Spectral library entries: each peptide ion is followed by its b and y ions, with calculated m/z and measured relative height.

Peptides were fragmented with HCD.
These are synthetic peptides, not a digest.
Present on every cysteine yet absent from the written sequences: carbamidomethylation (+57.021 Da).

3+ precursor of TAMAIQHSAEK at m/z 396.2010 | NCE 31
m/z 147.113 ab 57 id y1 | m/z 173.092 ab 100 id b2 | m/z 276.155 ab 14 id y2 | m/z 347.193 ab 16 id y3 |
m/z 406.717 ab 56 id y7²⁺ | m/z 434.225 ab 65 id y4 | m/z 442.235 ab 99 id y8²⁺ | m/z 488.254 ab 20 id b5 |
m/z 507.755 ab 66 id y9²⁺ | m/z 543.274 ab 28 id y10²⁺ | m/z 571.283 ab 99 id y5 | m/z 699.342 ab 86 id y6 |
m/z 812.426 ab 69 id y7 | m/z 883.463 ab 72 id y8

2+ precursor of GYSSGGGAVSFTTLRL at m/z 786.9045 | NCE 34
m/z 132.102 ab 1 id y1 | m/z 221.092 ab 38 id b2 | m/z 288.203 ab 13 id y2 | m/z 308.124 ab 13 id b3 |
m/z 395.156 ab 1 id b4 | m/z 401.287 ab 7 id y3 | m/z 452.178 ab 1 id b5 | m/z 502.335 ab 13 id y4 |
m/z 509.199 ab 1 id b6 | m/z 566.221 ab 1 id b7 | m/z 603.382 ab 23 id y5 | m/z 637.258 ab 3 id b8 |
m/z 736.326 ab 1 id b9 | m/z 750.451 ab 26 id y6 | m/z 837.483 ab 100 id y7 | m/z 936.551 ab 52 id y8 |
m/z 1007.588 ab 20 id y9 | m/z 1064.610 ab 24 id y10 | m/z 1121.631 ab 34 id y11 | m/z 1178.653 ab 48 id y12 |
m/z 1265.685 ab 28 id y13 | m/z 1352.717 ab 21 id y14

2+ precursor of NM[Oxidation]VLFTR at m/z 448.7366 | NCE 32
m/z 175.119 ab 22 id y1 | m/z 262.086 ab 48 id b2 | m/z 276.167 ab 18 id y2 | m/z 361.154 ab 9 id b3 |
m/z 391.715 ab 2 id y6²⁺ | m/z 423.235 ab 52 id y3 | m/z 536.319 ab 100 id y4 | m/z 621.307 ab 7 id b5 |
m/z 635.388 ab 85 id y5 | m/z 782.423 ab 2 id y6

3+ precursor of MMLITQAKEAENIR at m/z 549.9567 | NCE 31
m/z 175.119 ab 3 id y1 | m/z 263.088 ab 24 id b2 | m/z 288.203 ab 1 id y2 | m/z 376.172 ab 7 id b3 |
m/z 402.246 ab 3 id y3 | m/z 430.235 ab 1 id y7²⁺ | m/z 465.754 ab 2 id y8²⁺ | m/z 529.783 ab 5 id y9²⁺ |
m/z 531.289 ab 3 id y4 | m/z 580.307 ab 54 id y10²⁺ | m/z 602.326 ab 9 id y5 | m/z 636.849 ab 44 id y11²⁺ |
m/z 693.391 ab 100 id y12²⁺ | m/z 731.368 ab 16 id y6 | m/z 758.911 ab 46 id y13²⁺ | m/z 859.463 ab 13 id y7 |
m/z 930.500 ab 16 id y8 | m/z 1058.559 ab 6 id y9 | m/z 1159.607 ab 10 id y10 | m/z 1272.691 ab 1 id y11

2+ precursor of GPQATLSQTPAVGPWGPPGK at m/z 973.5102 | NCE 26
m/z 147.113 ab 4 id y1 | m/z 283.140 ab 11 id b3 | m/z 354.177 ab 11 id b4 | m/z 398.240 ab 45 id y4 |
m/z 455.225 ab 9 id b5 | m/z 455.261 ab 9 id y5 | m/z 568.309 ab 16 id b6 | m/z 655.341 ab 9 id b7 |
m/z 738.393 ab 14 id y7 | m/z 783.400 ab 12 id b8 | m/z 795.415 ab 52 id y8 | m/z 884.447 ab 21 id b9 |
m/z 894.483 ab 11 id y9 | m/z 1062.573 ab 100 id y11 | m/z 1151.605 ab 10 id b12 | m/z 1163.621 ab 50 id y12 |
m/z 1291.679 ab 24 id y13 | m/z 1378.711 ab 59 id y14 | m/z 1491.795 ab 24 id y15 | m/z 1592.843 ab 13 id y16

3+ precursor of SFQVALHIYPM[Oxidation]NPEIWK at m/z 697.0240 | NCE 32
m/z 147.113 ab 88 id y1 | m/z 235.108 ab 76 id b2 | m/z 333.192 ab 100 id y2 | m/z 363.166 ab 56 id b3 |
m/z 515.755 ab 57 id y8²⁺ | m/z 672.372 ab 51 id y5 | m/z 722.358 ab 43 id y11²⁺ | m/z 783.415 ab 42 id b7 |
m/z 786.414 ab 34 id y6 | m/z 814.419 ab 24 id y13²⁺ | m/z 863.953 ab 31 id y14²⁺ | m/z 896.499 ab 42 id b8 |
m/z 1030.503 ab 86 id y8 | m/z 1059.562 ab 29 id b9 | m/z 1193.566 ab 49 id y9 | m/z 1306.650 ab 23 id y10